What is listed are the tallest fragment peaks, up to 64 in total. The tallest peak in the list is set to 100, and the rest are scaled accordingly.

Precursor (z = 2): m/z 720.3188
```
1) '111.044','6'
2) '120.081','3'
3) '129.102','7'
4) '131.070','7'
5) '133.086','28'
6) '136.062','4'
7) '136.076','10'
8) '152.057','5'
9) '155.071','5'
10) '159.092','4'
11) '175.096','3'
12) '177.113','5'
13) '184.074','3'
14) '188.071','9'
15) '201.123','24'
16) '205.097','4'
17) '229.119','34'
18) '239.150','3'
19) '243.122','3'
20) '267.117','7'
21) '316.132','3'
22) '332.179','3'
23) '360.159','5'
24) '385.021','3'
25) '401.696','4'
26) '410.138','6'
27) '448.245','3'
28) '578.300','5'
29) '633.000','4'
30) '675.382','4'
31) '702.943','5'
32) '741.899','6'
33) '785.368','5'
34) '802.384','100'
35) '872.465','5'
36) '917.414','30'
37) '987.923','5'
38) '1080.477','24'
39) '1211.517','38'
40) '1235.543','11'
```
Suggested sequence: VEMYDPTRNEW (confidence 99%)
PTMs: none; Theoretical neutral mass: 1438.6187 Da; Precursor error: +3.0 ppm; Intensity explained: 67%; Bonds covered: 5 of 10; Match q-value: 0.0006; From protein: Influenza virus NS1A-binding protein (IVNS1ABP, Q9Y6Y0); Protein positions: 576-586; Species: Homo sapiens; Observed mass: 1438.623 Da
Matched peaks:
136.076	imm. Y
159.092	imm. W
201.123	a2
205.097	y1
229.119	b2
316.132	y2-18
360.159	b3
401.696	y6^2
410.138	internal MYD
802.384	y6
917.414	y7
1080.477	y8
1211.517	y9
1235.543	b10

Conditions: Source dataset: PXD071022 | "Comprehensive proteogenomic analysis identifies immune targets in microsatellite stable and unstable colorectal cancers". Source organism: Homo sapiens. HLA class I immunopeptidomics of primary colorectal tumours was combined with matched RNA-seq. The aim was to find tumour-associated and aberrantly expressed tumour-specific antigens, and to test whether microsatellite-stable tumours are antigen poor compared with microsatellite-unstable ones. Each tumour gave one immunoprecipitation, injected twice. Experimental condition: material: primary tumor tissue (colon); clinical group: colorectal adenocarcinoma; extract: HLA class I peptides (W6/32 immunoprecipitation). Digestion enzyme: none used. Mass spectrometer: Orbitrap Ascend.